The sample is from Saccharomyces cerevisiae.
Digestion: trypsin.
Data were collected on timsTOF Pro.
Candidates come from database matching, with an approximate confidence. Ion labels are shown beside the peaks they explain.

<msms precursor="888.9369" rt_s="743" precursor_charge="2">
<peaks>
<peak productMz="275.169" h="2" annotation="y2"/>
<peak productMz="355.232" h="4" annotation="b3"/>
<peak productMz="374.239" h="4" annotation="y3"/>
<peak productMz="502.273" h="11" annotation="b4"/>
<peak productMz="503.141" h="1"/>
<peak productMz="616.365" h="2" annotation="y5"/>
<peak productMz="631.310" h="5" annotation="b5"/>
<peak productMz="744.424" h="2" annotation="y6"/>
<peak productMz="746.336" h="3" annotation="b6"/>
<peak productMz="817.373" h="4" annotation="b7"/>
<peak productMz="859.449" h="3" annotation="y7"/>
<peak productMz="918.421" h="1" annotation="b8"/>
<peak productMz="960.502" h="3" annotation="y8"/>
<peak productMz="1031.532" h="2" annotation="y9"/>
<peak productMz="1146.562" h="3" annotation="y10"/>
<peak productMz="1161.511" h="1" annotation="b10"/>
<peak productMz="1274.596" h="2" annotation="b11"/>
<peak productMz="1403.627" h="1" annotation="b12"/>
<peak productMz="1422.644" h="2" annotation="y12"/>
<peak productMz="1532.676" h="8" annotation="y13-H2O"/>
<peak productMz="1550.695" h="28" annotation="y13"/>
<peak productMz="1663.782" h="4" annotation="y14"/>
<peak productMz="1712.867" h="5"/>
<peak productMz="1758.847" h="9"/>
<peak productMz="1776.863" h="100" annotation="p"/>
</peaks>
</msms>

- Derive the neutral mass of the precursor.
  In daltons, 1775.859, from (m/z − 1.00728) × 2.

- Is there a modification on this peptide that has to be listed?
  Yes; oxidation on M4.

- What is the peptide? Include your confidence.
  LIQM[Oxidation]EDATDQIEVQK
Confidence: 0.99

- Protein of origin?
  V-type proton ATPase subunit a, vacuolar isoform (VPH1, P32563), residues 121 to 135.

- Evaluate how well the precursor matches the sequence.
  The theoretical value, m/z 888.9378, yields a relative error of -1.1 ppm.

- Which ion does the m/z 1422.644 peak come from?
  At m/z 1422.644 the ion is y12, which denotes the last 12 residues (MEDATDQIEVQK), charge 1+.